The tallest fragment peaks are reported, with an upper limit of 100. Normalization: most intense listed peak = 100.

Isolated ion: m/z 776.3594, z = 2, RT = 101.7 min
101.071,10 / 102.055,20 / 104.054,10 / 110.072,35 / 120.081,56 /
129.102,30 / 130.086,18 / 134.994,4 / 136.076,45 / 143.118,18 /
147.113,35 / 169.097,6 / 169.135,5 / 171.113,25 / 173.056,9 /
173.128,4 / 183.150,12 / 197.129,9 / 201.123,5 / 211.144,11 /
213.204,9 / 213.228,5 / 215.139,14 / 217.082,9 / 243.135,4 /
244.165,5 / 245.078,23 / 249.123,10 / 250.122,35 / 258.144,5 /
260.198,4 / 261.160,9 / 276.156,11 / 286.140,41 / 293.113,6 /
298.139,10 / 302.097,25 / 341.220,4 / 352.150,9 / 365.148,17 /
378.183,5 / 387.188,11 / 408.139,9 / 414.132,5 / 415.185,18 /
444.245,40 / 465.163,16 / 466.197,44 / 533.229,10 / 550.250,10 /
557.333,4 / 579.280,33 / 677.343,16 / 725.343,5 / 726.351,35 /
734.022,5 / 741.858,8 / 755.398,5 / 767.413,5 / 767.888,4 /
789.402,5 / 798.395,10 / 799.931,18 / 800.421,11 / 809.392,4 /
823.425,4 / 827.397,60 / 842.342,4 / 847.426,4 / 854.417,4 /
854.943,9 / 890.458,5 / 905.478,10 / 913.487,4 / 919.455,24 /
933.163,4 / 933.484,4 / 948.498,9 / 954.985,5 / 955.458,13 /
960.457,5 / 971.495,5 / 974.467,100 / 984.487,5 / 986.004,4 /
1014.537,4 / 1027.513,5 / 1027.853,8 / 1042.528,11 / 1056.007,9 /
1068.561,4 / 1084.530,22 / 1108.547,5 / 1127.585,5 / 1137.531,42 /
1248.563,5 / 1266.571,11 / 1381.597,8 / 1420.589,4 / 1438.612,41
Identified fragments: y_8 974.47, y_7 827.40, imm. F 120.08, imm. Y 136.08, y_4 466.20, y_9 1137.53, y_12 1438.61, b_3 286.14, y_1 147.11, y_2 250.12, y_6 726.35, y_5 579.28, y_1-H2O 129.10, int(GDE) 302.10, b_2 171.11, int(DE) 245.08, imm. E 102.06, b_4 415.19, y_1-NH3 130.09, a_2 143.12, y_3 365.15, int(GDEY) 465.16, int(IT) 215.14, y_10 1266.57, a_4 387.19, int(FT) 249.12, int(DEY) 408.14, int(GD) 173.06, int(TD) 217.08, int(FI) 261.16, int(IT-H2O) 197.13, y_11 1381.60, int(EY) 293.11, a_3 258.14, y_10-H2O 1248.56, y_7-H2O 809.39
Likeliest peptide: IGDEYFTFITDCK - confident
PTMs: none | Molecular formula: C71H102N14O23S | Explained intensity: 63% | Cleavages seen: 12 of 12 | Protein match: T-complex protein 1 subunit gamma (Cct3, P80318) | Protein positions: 355-367 | Observed mass: 1550.704 Da

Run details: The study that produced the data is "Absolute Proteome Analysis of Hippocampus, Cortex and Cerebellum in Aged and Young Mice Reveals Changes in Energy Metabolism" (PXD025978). Origin (species): Mus musculus. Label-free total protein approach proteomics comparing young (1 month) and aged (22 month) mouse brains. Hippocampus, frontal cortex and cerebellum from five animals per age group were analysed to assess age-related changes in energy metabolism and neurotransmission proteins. Sample details: strain: C57BL/10J; extract: SDS lysate, MED FASP LysC and trypsin digest. The enzyme used for digestion was trypsin. MS2 spectra: HCD, acquired on Q Exactive HF.